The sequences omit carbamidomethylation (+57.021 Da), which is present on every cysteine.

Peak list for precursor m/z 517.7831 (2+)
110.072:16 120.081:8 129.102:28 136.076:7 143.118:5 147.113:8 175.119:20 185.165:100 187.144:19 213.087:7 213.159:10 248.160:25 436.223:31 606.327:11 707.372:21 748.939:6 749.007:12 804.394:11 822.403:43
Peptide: VIDTGIGMTK (99%)
Modified residues: none; Molecular formula: C44H79N11O15S; Calculated mass: 1033.5478 Da; Precursor mass error: +3.7 ppm; Matched intensity: 74%; Cleavages seen: 6 of 9; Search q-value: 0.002; Precursor neutral mass: 1033.552 Da; Residues the ladder does not order: V1-I2, G5-I6, G7-M8
Interpreted peaks:
129.102  y1-H2O+
147.113  y1+
185.165  a2+
213.159  b2+
248.160  y2+
436.223  y4+
606.327  y6+
707.372  y7+
804.394  y8-H2O+
822.403  y8+

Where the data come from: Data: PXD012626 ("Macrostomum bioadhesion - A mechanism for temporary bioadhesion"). Sample organism: Macrostomum lignano. Sample details: strain: DV1; material: tail tissue; extract: deglycosylated. Protein digestion was performed with trypsin. Instrument = Q Exactive; fragmentation = HCD.